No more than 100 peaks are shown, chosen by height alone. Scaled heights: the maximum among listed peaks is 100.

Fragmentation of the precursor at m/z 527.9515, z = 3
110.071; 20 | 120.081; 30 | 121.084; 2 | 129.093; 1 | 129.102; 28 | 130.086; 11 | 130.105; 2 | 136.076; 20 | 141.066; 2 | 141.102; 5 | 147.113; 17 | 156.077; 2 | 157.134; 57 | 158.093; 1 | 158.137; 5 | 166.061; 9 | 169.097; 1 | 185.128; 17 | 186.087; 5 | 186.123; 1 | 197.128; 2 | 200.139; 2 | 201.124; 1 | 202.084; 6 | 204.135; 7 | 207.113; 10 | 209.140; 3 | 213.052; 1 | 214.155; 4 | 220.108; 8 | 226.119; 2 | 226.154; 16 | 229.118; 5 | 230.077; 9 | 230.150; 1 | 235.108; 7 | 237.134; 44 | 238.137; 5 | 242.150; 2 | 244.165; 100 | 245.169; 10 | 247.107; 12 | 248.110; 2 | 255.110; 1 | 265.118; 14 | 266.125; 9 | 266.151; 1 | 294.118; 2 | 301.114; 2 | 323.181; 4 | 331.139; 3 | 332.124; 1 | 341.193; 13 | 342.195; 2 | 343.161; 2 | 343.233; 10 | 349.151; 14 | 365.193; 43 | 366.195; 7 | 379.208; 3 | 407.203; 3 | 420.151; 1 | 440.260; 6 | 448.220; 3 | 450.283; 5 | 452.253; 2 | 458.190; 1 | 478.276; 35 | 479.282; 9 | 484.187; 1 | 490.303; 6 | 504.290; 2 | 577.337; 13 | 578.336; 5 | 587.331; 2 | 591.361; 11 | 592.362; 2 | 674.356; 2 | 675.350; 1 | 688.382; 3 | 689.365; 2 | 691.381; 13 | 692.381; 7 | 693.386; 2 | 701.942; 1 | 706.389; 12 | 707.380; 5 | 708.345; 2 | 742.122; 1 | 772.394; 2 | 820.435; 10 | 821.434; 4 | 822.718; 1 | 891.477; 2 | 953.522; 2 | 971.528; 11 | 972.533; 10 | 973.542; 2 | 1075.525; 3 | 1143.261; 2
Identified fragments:
147.113 y1 +K
244.165 y2 +P
343.233 y3 +V
490.303 y4 +F
577.337 y5 +S
691.381 y6 +N
237.134 b2 +VH
365.193 b3 +Q
478.276 b4 +I
591.361 b5 +L
706.389 b6 +D
820.435 b7 +N
891.477 b8 +A
129.102 y1-H2O
130.086 y1-NH3
226.154 y2-H2O
674.356 y6-NH3
688.382 b6-H2O
689.365 b6-NH3
1075.525 b10-NH3
209.140 a2
450.283 a4
158.093 NA-CO internal
186.087 NA internal
197.128 VP internal
201.124 LD-CO internal
202.084 NS internal
207.113 SF-CO internal
214.155 QI-CO internal
229.118 LD internal
230.077 DN internal
235.108 SF internal
242.150 QI internal
266.125 HQ internal
301.114 DNA internal
331.139 NSF-H2O internal
343.161 LDN internal
349.151 NSF internal
379.208 HQI internal
448.220 NSFV internal
110.071 imm H
120.081 imm F
121.084 imm F 13C
130.105 y1-H2O 13C
238.137 b2 13C
245.169 y2 13C
366.195 b3 13C
479.282 b4 13C
578.336 y5 13C
592.362 b5 13C
675.350 y6-NH3 13C
692.381 y6 13C
693.386 y6 13C2
821.434 b7 13C
Suggested sequence: VHQILDNANSFVPK
Assignment confidence: 99%
Other candidates: nothing close
Modified residues: none
Molecular formula: C71H112N20O21
Error: +1.0 ppm
Explained intensity: 70%
Bonds covered: 12 of 13
From protein: Methionine--tRNA ligase (metG, P56127)
Position in protein: 392-405
Species: Helicobacter pylori
Measured neutral mass: 1580.833 Da

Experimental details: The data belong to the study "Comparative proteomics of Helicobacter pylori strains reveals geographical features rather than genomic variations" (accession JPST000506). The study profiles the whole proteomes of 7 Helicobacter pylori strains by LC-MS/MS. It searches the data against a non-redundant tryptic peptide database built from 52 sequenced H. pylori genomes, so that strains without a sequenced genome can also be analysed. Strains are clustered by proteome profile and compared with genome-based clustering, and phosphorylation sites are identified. The sample: organism: Helicobacter pylori. Peptides were produced with trypsin as the protease.